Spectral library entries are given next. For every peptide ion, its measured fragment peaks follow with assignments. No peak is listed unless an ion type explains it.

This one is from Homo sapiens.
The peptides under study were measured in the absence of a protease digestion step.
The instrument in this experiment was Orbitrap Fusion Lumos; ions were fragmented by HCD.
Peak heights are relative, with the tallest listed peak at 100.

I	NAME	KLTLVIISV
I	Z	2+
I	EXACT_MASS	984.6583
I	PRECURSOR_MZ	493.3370
pico m/z 118.0864, int. 24 = y1; pico m/z 173.1287, int. 7 = internal IS-CO; pico m/z 185.1650, int. 2 = internal LV-CO; pico m/z 187.1078, int. 10 = y2-H2O; pico m/z 199.1807, int. 7 = internal II-CO;
pico m/z 201.1236, int. 13 = internal IS; pico m/z 205.1183, int. 98 = y2; pico m/z 213.1600, int. 4 = internal LV; pico m/z 215.1392, int. 3 = internal LT; pico m/z 227.1754, int. 6 = internal II;
pico m/z 242.1864, int. 4 = b2; pico m/z 296.1973, int. 2 = internal TLV-H2O; pico m/z 300.1919, int. 3 = y3-H2O; pico m/z 314.2076, int. 11 = internal TLV; pico m/z 318.2024, int. 6 = y3;
pico m/z 326.2439, int. 3 = internal LVI; pico m/z 343.2338, int. 3 = b3; pico m/z 427.2915, int. 14 = internal LTLV; pico m/z 428.3240, int. 3 = a4; pico m/z 438.3080, int. 2 = b4-H2O;
pico m/z 456.3187, int. 7 = b4; pico m/z 527.3918, int. 11 = a5; pico m/z 537.3758, int. 6 = b5-H2O; pico m/z 555.3867, int. 43 = b5; pico m/z 640.4754, int. 15 = a6;
pico m/z 650.4609, int. 8 = b6-H2O; pico m/z 668.4710, int. 100 = b6; pico m/z 753.5587, int. 9 = a7; pico m/z 763.5468, int. 5 = b7-H2O; pico m/z 781.5552, int. 42 = b7;
pico m/z 840.5892, int. 2 = a8; pico m/z 850.5767, int. 7 = b8-H2O; pico m/z 868.5879, int. 10 = b8
Estimated confidence: confident

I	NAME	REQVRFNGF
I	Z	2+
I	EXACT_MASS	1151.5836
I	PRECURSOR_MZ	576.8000
pico m/z 120.0810, int. 12 = imm(F); pico m/z 166.0864, int. 4 = y1; pico m/z 223.1079, int. 7 = y2; pico m/z 286.1511, int. 4 = b2; pico m/z 335.1930, int. 9 = b5(2+);
pico m/z 408.7271, int. 3 = b6(2+); pico m/z 414.2098, int. 4 = b3; pico m/z 465.7493, int. 4 = b7(2+); pico m/z 467.1913, int. 4 = y4-NH3; pico m/z 485.2837, int. 3 = a4;
pico m/z 485.7465, int. 3 = b8-NH3(2+); pico m/z 494.2611, int. 7 = b8(2+); pico m/z 513.2786, int. 8 = b4; pico m/z 567.7972, int. 11 = p-H2O(2+); pico m/z 568.2866, int. 100 = p-NH3(2+);
pico m/z 623.2939, int. 2 = y5-NH3; pico m/z 652.3540, int. 13 = b5-NH3; pico m/z 739.3865, int. 3 = y6; pico m/z 799.4196, int. 9 = b6-NH3; pico m/z 850.4275, int. 2 = y7-NH3;
pico m/z 867.4476, int. 10 = y7; pico m/z 913.4647, int. 10 = b7-NH3; pico m/z 970.4852, int. 4 = b8-NH3; pico m/z 978.4831, int. 3 = y8-H2O; pico m/z 996.4896, int. 12 = y8
Estimated confidence: confident

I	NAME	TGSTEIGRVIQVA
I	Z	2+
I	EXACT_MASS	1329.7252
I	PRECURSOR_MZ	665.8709
pico m/z 131.0817, int. 7 = a2; pico m/z 159.0766, int. 28 = b2; pico m/z 189.1235, int. 28 = y2; pico m/z 200.1394, int. 9 = internal QV-CO; pico m/z 228.0978, int. 12 = b3-H2O;
pico m/z 228.1343, int. 8 = internal QV; pico m/z 231.0981, int. 9 = internal TE; pico m/z 242.1499, int. 16 = internal IQ; pico m/z 246.1086, int. 14 = b3; pico m/z 299.1716, int. 19 = y3-H2O;
pico m/z 300.1558, int. 6 = y3-NH3; pico m/z 317.1821, int. 9 = y3; pico m/z 329.1456, int. 19 = b4-H2O; pico m/z 341.2185, int. 7 = internal VIQ; pico m/z 401.7061, int. 8 = b8(2+);
pico m/z 442.2350, int. 8 = b9-H2O(2+); pico m/z 451.2390, int. 19 = b9(2+); pico m/z 458.1885, int. 16 = b5-H2O; pico m/z 476.1983, int. 16 = b5; pico m/z 507.7841, int. 9 = b10(2+);
pico m/z 561.2882, int. 5 = a6; pico m/z 562.8069, int. 19 = b11-H2O(2+); pico m/z 571.2729, int. 6 = b6-H2O; pico m/z 571.8115, int. 15 = b11(2+); pico m/z 589.2833, int. 6 = b6;
pico m/z 685.4349, int. 7 = y6; pico m/z 725.4376, int. 5 = y7-NH3; pico m/z 742.4578, int. 82 = y7; pico m/z 802.4061, int. 20 = b8; pico m/z 838.5219, int. 5 = y8-NH3;
pico m/z 855.5418, int. 75 = y8; pico m/z 873.4810, int. 15 = a9; pico m/z 901.4750, int. 47 = b9; pico m/z 984.5844, int. 51 = y9; pico m/z 986.5640, int. 29 = a10;
pico m/z 996.5499, int. 5 = b10-H2O; pico m/z 1014.5591, int. 94 = b10; pico m/z 1085.6316, int. 31 = y10; pico m/z 1114.6239, int. 14 = a11; pico m/z 1142.6171, int. 100 = b11;
pico m/z 1172.6624, int. 14 = y11
Estimated confidence: confident

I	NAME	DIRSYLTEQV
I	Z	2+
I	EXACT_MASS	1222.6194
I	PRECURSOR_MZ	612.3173
pico m/z 136.0757, int. 72 = imm(Y); pico m/z 201.1233, int. 23 = a2; pico m/z 228.1341, int. 60 = y2-H2O; pico m/z 229.1185, int. 54 = b2; pico m/z 246.1447, int. 23 = y2;
pico m/z 358.1612, int. 17 = y3-NH3; pico m/z 359.1558, int. 32 = internal TEQ; pico m/z 385.2200, int. 17 = b3; pico m/z 480.7434, int. 17 = b8-H2O(2+); pico m/z 635.3156, int. 34 = b5;
pico m/z 720.4009, int. 18 = a6; pico m/z 748.3983, int. 91 = b6; pico m/z 831.4396, int. 39 = b7-H2O; pico m/z 849.4457, int. 76 = b7; pico m/z 950.4904, int. 29 = a8;
pico m/z 978.4902, int. 100 = b8; pico m/z 1106.5491, int. 30 = b9
Estimated confidence: confident

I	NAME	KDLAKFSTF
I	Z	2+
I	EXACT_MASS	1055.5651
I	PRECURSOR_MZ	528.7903
pico m/z 120.0809, int. 45 = imm(F); pico m/z 166.0863, int. 51 = y1; pico m/z 189.0872, int. 13 = internal ST; pico m/z 200.1395, int. 19 = internal AK; pico m/z 226.1187, int. 22 = b2-H2O;
pico m/z 227.1028, int. 20 = b2-NH3; pico m/z 235.1077, int. 9 = internal FS; pico m/z 244.1292, int. 26 = b2; pico m/z 249.1232, int. 12 = y2-H2O; pico m/z 267.1340, int. 44 = y2;
pico m/z 357.2132, int. 18 = b3; pico m/z 428.2461, int. 40 = b4; pico m/z 437.2448, int. 17 = b8-H2O(2+); pico m/z 446.2497, int. 15 = b8(2+); pico m/z 460.2917, int. 14 = internal LAKF;
pico m/z 519.7846, int. 18 = p-H2O(2+); pico m/z 520.2766, int. 60 = p-NH3(2+); pico m/z 556.3453, int. 19 = b5; pico m/z 629.3297, int. 40 = y5; pico m/z 685.4030, int. 16 = b6-H2O;
pico m/z 700.3654, int. 50 = y6; pico m/z 703.4144, int. 15 = b6; pico m/z 790.4453, int. 18 = b7; pico m/z 813.4505, int. 60 = y7; pico m/z 873.4835, int. 59 = b8-H2O;
pico m/z 891.4926, int. 17 = b8; pico m/z 910.4653, int. 10 = y8-H2O; pico m/z 928.4780, int. 100 = y8
Estimated confidence: confident

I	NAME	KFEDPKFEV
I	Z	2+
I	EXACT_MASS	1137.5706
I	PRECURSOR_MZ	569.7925
pico m/z 120.0808, int. 100 = imm(F); pico m/z 229.1185, int. 32 = y2-H2O; pico m/z 520.2383, int. 58 = b4; pico m/z 561.2800, int. 14 = p-NH3(2+); pico m/z 617.2958, int. 19 = b5;
pico m/z 619.3454, int. 73 = y5; pico m/z 745.3865, int. 20 = b6; pico m/z 892.4542, int. 15 = b7; pico m/z 1010.4753, int. 22 = y8
Estimated confidence: confident